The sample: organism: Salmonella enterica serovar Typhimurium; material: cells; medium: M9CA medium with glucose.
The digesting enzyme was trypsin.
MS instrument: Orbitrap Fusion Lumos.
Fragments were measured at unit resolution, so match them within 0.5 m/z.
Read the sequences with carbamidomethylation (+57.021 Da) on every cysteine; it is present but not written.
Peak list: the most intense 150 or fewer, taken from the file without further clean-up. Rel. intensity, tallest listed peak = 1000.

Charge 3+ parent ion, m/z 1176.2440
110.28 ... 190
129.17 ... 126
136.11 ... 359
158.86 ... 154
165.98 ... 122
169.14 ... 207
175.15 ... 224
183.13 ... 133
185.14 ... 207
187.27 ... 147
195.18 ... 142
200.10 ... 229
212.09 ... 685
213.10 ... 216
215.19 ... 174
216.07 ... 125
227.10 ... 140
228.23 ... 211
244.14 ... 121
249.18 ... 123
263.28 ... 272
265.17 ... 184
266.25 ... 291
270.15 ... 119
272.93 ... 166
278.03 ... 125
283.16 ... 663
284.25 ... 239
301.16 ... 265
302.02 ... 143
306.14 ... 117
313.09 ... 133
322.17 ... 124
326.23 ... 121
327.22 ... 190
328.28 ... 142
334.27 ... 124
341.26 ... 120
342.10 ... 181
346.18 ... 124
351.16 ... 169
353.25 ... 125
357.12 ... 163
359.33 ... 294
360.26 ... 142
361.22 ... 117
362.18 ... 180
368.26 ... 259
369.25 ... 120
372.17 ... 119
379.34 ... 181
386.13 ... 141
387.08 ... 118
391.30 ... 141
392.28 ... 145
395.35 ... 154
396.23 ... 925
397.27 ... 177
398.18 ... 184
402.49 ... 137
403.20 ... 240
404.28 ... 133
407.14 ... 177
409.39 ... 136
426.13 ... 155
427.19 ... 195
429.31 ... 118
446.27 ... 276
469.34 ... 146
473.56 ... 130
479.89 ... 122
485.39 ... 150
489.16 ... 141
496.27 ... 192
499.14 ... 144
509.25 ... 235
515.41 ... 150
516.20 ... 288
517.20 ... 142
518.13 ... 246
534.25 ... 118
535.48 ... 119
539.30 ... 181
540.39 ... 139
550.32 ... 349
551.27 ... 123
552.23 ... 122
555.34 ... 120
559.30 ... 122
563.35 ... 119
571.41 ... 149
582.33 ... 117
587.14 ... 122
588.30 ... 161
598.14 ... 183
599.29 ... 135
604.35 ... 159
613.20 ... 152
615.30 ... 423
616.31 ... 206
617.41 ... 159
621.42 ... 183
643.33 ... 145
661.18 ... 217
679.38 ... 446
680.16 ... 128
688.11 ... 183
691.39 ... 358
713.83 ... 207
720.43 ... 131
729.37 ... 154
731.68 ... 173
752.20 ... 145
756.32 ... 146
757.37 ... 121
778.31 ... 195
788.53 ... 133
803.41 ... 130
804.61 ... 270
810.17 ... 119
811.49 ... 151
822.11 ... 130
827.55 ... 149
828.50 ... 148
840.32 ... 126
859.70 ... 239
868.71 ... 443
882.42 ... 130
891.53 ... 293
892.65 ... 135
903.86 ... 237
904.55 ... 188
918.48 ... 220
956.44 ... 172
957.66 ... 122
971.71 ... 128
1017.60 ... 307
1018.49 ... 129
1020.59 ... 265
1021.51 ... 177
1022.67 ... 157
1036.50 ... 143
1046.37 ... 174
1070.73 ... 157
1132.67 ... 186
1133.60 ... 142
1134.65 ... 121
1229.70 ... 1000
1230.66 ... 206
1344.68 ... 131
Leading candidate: NPALITM[Oxidation]FDRPTFSAGAVYIDPDVNISGTSPSR with an M+1 precursor
Assignment confidence: speculative
Competing matches: NPALITM[Oxidation]FDR[Deamidated]PTFSAGAVYIDPDVNISGTSPSR, speculative
Observed mass: 3525.710 Da (M+1 peak)
Peak labels, assuming the first: 175.15 [y1] | 359.33 [y3] | 446.27 [y4] | 604.35 [y6] | 691.39 [y7] | 918.48 [y9] | 1017.60 [y10] | 1132.67 [y11] | 1229.70 [y12] | 615.30 [y12++] | 1344.68 [y13] | 212.09 [b2] | 283.16 [b3] | 396.23 [b4] | 904.55 [b8] | 868.71 [b16++] | 244.14 [y2-H2O] | 341.26 [y3-H2O] | 195.18 [b2-NH3] | 265.17 [b3-H2O] | 804.61 [b14++ or y8] | 136.11 [imm. Y] | 397.27 [b4 isotope] | 1018.49 [y10 isotope] | 1133.60 [y11 isotope] | 1230.66 [y12 isotope]